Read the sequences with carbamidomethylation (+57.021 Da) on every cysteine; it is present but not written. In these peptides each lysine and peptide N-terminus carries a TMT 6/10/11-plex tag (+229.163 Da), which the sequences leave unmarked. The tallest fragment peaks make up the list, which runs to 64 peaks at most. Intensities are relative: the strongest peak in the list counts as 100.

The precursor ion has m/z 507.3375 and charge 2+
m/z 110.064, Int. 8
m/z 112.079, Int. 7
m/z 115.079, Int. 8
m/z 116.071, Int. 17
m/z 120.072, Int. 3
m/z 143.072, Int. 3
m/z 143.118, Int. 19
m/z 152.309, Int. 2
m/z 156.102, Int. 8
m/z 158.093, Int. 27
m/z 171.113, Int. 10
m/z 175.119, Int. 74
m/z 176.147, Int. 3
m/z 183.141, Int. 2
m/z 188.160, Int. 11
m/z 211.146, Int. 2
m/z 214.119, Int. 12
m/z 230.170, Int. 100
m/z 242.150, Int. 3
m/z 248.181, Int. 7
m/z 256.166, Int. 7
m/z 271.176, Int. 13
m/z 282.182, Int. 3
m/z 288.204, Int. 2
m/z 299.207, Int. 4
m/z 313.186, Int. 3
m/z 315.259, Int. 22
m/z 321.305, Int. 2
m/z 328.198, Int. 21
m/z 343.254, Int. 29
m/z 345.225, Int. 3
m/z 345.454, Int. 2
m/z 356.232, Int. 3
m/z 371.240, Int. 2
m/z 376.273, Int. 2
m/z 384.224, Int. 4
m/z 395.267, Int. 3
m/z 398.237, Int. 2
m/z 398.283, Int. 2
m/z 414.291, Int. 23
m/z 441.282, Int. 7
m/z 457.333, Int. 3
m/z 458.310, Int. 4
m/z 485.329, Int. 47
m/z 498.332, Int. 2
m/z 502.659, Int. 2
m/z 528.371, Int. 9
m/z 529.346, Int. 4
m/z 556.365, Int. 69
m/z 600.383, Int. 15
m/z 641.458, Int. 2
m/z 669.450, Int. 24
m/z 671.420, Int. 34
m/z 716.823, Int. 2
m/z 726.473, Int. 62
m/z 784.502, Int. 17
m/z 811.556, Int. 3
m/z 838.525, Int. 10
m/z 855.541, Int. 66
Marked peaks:
- y1 +R, 175.119
- y2 +I, 288.204
- y3 +G, 345.225
- y4 +L, 458.310
- y5 +A, 529.346
- y6 +A, 600.383
- y7 +A, 671.420
- b1 +L, 343.254
- b2 +A, 414.291
- b3 +A, 485.329
- b4 +A, 556.365
- b5 +L, 669.450
- b6 +G, 726.473
- y1-NH3, 158.093
- y2-NH3, 271.176
- y3-NH3, 328.198
- y4-NH3, 441.282
- a1, 315.259
- a3, 457.333
- a4, 528.371
- a5, 641.458
- precursor-H2O++, 498.332
- int. LG-CO, 143.118
- int. LG, 171.113
- int. AAA, 214.119
- int. ALG, 242.150
- int. AAL, 256.166
- int. AALG, 313.186
- whole tag, 230.170
Potential peptides: {"LAAALGIR": 0.98}
Calculated monoisotopic mass: 1012.6596 Da
Explained intensity: 76%

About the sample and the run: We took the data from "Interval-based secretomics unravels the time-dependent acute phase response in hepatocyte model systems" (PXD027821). The sample derives from Homo sapiens. The sample: material: secretome (cell culture supernatant). The protein sample was treated with trypsin for digestion. Instrument = Q Exactive.